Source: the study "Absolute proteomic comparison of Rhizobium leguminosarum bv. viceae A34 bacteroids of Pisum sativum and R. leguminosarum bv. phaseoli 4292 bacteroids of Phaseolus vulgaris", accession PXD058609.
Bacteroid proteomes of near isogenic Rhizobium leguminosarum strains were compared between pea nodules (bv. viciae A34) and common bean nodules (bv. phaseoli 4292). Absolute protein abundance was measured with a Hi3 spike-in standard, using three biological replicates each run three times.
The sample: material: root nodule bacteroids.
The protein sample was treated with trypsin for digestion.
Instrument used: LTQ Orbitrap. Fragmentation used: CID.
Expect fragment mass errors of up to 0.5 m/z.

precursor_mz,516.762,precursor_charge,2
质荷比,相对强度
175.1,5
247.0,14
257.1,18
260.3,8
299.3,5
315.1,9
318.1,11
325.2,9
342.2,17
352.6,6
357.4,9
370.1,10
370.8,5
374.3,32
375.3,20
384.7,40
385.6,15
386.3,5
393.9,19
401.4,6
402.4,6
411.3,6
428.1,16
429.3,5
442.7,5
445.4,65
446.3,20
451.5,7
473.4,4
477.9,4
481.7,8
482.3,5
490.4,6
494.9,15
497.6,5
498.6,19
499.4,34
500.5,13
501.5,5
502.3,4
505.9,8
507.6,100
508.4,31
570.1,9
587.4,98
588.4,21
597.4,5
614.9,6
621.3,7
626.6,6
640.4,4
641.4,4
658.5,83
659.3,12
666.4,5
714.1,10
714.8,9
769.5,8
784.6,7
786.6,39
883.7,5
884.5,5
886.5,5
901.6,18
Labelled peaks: [(260.3, "y2"), (357.4, "y3-NH3 or b3-H2O"), (374.3, "y3"), (393.9, "y8++"), (445.4, "y4"), (446.3, "b4"), (451.5, "y9++"), (499.4, "b5-H2O or y5-NH3"), (507.6, "precursor-H2O++"), (587.4, "y6"), (658.5, "y7"), (769.5, "y8-NH3"), (786.6, "y8"), (883.7, "y9-H2O"), (884.5, "y9-NH3"), (886.5, "b9"), (901.6, "y9")]
Proposed sequence: MDQAAAANLK
Confidence: 99%
Other possibilities: none
Theoretical neutral mass: 1031.5070 Da; Cleavages seen: 8 of 9; Order not shown by the fragments: none